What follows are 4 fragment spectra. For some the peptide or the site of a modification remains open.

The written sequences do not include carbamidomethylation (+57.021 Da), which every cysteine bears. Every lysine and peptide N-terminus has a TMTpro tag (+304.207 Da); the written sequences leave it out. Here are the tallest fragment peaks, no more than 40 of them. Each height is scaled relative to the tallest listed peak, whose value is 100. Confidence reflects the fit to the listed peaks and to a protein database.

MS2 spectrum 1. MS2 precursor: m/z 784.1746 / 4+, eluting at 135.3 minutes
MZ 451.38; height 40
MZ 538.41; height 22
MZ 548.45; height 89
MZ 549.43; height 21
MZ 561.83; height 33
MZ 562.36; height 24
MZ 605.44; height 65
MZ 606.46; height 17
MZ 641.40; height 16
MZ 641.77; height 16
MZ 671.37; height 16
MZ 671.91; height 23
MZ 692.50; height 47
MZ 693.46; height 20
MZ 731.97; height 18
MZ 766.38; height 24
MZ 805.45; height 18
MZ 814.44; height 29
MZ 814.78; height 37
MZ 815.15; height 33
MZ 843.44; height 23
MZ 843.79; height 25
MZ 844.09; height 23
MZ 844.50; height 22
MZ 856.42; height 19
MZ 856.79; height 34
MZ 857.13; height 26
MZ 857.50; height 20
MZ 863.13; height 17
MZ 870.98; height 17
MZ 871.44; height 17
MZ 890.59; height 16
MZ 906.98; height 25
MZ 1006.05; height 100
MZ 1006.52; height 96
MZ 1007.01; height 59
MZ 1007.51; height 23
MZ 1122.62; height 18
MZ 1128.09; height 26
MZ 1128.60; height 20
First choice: QLLHNFPPDQLTSSGAPFWSGPK with an M+1 precursor
Chance of being right: 85%
Other possibilities: none found
Precursor neutral mass: 3132.669 Da (M+1 peak)
Order not fixed by the main ion series: Q1-A16, P17-F18
Peak identities: y1 = 451.38 | y2 = 548.45 | y2 isotope = 549.43 | y7++ = 561.83 | y3 = 605.44 | y3 isotope = 606.46 | b3-H2O = 641.40 | y4 = 692.50 | y4 isotope = 693.46 | b16++ = 1006.05 | y7 = 1122.62 | b18++ = 1128.09

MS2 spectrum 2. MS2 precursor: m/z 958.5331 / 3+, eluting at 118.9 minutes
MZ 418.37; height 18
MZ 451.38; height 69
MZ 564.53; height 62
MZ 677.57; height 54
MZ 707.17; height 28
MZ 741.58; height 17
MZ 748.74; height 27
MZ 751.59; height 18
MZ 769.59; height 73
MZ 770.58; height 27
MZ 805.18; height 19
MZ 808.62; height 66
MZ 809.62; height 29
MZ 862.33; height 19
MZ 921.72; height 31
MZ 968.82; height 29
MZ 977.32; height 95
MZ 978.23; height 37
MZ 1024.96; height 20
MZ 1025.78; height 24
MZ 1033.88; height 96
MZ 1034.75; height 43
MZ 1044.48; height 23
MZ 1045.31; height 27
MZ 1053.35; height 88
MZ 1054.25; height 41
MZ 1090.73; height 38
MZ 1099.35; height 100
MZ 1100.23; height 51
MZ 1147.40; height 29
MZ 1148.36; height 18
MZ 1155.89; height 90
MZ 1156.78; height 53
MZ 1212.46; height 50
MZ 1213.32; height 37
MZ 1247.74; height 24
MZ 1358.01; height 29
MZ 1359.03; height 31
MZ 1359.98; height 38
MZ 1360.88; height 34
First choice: IITHPNFNGNTLD(-h2o)NDIMLIK
Chance of being right: 45%
Other possibilities: IITHPNFNGNT(-h2o)LDNDIMLIK (30%); IITHPNFNGNTLDND(-h2o)IMLIK (5%)
The doubt is over which residue is modified.
Precursor neutral mass: 2872.577 Da
Peak identities (best match): b1 = 418.37 | y1 = 451.38 | y2 = 564.53 | y3 = 677.57 | b10++ = 707.17 | a4 = 741.58 | b4-H2O = 751.59 | b4 = 769.59 | b4 isotope = 770.58 | b12-H2O++ = 805.18 | y4 = 808.62 | y4 isotope = 809.62 | b13++ = 862.33 | y5 = 921.72 | b15++ = 977.32 | b16-H2O++ or b16-NH3++ = 1024.96 | b16++ = 1033.88 | y16++ = 1053.35 | b17++ = 1099.35 | b18++ = 1155.89 | b19++ = 1212.46 | y8 = 1247.74 | y9 = 1360.88

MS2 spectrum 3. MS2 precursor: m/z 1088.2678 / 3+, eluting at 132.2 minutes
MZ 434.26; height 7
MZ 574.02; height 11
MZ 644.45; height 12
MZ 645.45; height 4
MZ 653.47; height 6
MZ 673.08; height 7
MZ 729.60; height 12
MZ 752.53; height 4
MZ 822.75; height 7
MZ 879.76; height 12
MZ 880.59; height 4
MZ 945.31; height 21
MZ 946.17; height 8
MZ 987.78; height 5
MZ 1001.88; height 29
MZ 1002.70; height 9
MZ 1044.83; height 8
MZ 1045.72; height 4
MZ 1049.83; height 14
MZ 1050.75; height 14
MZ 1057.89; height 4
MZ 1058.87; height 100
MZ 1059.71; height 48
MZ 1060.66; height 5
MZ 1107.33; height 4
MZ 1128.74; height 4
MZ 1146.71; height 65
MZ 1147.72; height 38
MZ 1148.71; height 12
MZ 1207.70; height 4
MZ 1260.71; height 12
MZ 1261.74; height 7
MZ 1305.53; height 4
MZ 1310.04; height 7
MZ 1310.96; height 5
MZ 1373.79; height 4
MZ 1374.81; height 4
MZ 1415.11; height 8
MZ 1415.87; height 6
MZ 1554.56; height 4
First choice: EPLPPIQQHIWN(deam)MLNPPAEVTTK
Chance of being right: 65%
Other possibilities: EPLPPIQQ(deam)HIWNMLNPPAEVTTK (5%); EPLPPIQ(deam)QHIWNMLNPPAEVTTK (5%); EPLPPIQQHIWNMLNPPAEVTTK with an M+1 precursor (5%)
Precursor neutral mass: 3261.782 Da
Peak identities (best match): b1 = 434.26 | y8++ = 574.02 | b3 = 644.45 | b3 isotope = 645.45 | y3 = 653.47 | b9++ = 673.08 | b10++ = 729.60 | y4 = 752.53 | b11++ = 822.75 | b12++ = 879.76 | b13++ = 945.31 | b14++ = 1001.88 | y7 or b15-H2O++ = 1049.83 | b15++ = 1058.87 | y8-H2O = 1128.74 | y8 = 1146.71 | y8 isotope = 1147.72 | b8 = 1207.70 | y9 = 1260.71 | y10 = 1373.79 | y10 isotope = 1374.81

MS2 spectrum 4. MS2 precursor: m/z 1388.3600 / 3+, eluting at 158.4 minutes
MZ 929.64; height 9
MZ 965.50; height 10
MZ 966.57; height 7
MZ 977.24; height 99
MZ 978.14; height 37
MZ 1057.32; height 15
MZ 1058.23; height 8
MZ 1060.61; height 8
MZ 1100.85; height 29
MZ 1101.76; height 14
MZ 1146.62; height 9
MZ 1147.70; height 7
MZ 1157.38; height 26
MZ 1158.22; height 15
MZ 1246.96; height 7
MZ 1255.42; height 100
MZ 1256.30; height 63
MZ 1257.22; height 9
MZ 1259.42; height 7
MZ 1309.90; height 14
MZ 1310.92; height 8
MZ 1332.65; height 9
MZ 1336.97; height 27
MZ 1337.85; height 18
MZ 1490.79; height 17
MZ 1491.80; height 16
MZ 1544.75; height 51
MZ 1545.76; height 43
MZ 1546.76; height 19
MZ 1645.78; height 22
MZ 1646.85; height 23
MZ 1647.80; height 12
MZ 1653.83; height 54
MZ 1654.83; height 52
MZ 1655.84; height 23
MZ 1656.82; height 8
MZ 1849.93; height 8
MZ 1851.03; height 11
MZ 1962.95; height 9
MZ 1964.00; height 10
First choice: SNGLGPVMSGNTAYPVISCPPLTPDWGVQDVWSSLR with an M+1 precursor
Chance of being right: 85%
Other possibilities: none found
Precursor neutral mass: 4162.058 Da (M+1 peak)
Order not fixed by the main ion series: S1-V7, S9-A13, P15-V16, P20-L22, P24-D25, G27-W32, S33-R36
Peak identities: b7 = 929.64 | y17++ = 977.24 | y18++ = 1057.32 | b8 = 1060.61 | y19++ = 1100.85 | y10 = 1146.62 | y20++ = 1157.38 | y22-NH3++ = 1246.96 | y22++ = 1255.42 | b22++ = 1259.42 | b23++ = 1309.90 | y11 = 1332.65 | y23++ = 1336.97 | b13 = 1490.79 | b13 isotope = 1491.80 | y13 = 1544.75 | y13 isotope = 1545.76 | y14 = 1645.78 | y14 isotope = 1646.85 | b14 = 1653.83 | b14 isotope = 1654.83 | b16 = 1849.93 | b32++ = 1851.03 | b17 = 1962.95 | b17 isotope = 1964.00

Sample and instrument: The origin of the sample is Homo sapiens. Enzyme: trypsin. Fragmentation method: CID. Low-resolution MS/MS; allow 0.5 m/z on fragment masses.